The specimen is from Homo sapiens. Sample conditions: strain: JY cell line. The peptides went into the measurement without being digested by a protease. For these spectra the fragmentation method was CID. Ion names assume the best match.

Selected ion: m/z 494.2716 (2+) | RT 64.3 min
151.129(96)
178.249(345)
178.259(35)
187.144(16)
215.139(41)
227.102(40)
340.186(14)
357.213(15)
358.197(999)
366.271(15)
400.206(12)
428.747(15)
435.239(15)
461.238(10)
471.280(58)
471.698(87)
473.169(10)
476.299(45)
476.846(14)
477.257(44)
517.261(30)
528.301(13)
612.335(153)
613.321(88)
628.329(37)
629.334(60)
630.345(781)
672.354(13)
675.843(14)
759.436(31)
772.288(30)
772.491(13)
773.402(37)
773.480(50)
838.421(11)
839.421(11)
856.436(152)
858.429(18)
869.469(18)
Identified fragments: 358.20 y3 +PEI | 471.28 y4 +I | 672.35 y6 +SN | 773.40 y7 +T | 215.14 b2 +TL | 517.26 b5 +TSN | 630.35 b6 +I | 856.44 b8 +PE | 340.19 y3-H2O | 612.34 b6-H2O | 613.32 b6-NH3 | 839.42 b8-NH3 | 187.14 a2 | 227.10 internal PE
Sequence: TLTSNIPEI, probability 99%
Mods: none | Chemical formula: C43H74N10O16 | Monoisotopic mass: 986.5284 Da | Matched intensity: 70% | Cleavages seen: 5 of 8 | Order taken from the database: T1-L2, S4-N5, P7-E8